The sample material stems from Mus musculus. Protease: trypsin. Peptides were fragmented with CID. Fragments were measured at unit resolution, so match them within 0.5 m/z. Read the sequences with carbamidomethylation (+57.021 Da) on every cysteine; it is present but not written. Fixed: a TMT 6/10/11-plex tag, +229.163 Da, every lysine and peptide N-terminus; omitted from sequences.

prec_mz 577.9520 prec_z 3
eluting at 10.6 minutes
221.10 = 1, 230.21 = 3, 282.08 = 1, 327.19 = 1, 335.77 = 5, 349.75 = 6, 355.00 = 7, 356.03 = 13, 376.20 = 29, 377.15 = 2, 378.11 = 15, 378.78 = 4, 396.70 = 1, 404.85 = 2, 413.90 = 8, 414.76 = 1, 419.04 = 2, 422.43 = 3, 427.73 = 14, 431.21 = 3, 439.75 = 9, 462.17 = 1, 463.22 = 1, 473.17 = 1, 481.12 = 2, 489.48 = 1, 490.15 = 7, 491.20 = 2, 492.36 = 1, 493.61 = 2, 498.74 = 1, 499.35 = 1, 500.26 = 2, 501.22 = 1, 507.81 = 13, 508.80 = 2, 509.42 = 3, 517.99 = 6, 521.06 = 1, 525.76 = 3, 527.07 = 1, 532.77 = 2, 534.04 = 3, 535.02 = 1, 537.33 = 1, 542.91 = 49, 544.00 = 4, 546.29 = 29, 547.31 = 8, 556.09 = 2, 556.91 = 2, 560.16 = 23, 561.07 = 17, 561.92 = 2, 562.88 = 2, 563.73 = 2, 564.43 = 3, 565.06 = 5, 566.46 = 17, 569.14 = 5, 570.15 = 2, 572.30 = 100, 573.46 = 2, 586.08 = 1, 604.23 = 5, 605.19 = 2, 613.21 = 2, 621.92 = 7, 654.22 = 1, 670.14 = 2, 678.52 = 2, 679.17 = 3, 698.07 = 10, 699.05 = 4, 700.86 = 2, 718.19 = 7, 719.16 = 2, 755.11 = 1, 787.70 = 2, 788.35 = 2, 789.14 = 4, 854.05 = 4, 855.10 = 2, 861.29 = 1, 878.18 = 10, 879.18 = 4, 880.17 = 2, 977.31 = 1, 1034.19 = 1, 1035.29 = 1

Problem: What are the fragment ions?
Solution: y1 = 376.20 | y2 = 490.15 | y3 = 604.23 | y4 = 718.19 | y5 = 878.18 | y5++ = 439.75 | b4 = 698.07 | b5++ = 378.11 | b6++ = 427.73 | b7++ = 507.81 | b10++ = 678.52 | y1 iso1 = 377.15 | y2 iso1 = 491.20 | y3 iso1 = 605.19 | b4 iso1 = 699.05 | y4 iso1 = 719.16 | y5 iso1 = 879.18

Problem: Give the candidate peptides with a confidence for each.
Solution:
1) CNGHGVCNNNK: 99%

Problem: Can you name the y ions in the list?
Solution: y1, y2, y3, y4 and y5.

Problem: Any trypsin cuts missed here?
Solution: None present.

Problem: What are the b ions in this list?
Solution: b4, b5, b6, b7 and b10.

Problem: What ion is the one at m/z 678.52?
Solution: The peak at m/z 678.52 is assigned to b10++, which represents the first 10 residues (CNGHGVCNNN), charge 2+.